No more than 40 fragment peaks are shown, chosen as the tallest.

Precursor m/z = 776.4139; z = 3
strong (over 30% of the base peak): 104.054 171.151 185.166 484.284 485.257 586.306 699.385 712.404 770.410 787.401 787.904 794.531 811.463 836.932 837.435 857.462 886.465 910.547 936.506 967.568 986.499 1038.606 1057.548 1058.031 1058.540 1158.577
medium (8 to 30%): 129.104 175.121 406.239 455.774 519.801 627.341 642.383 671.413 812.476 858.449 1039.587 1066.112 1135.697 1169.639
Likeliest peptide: no confident match
Measured neutral mass: 2326.220 Da

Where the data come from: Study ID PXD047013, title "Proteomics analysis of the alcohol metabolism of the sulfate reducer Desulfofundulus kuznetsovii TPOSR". The sample analysed here came from Desulfofundulus sp. TPOSR. Recorded for this sample: strain: TPOSR (DSM 110707); genome: GCF_011393055.1; material: cells; treatment: lactate (20 mM) as electron donor; time: mid-exponential phase. Protein digestion was performed with trypsin. MS/MS on Orbitrap Exploris 480, fragmentation by HCD.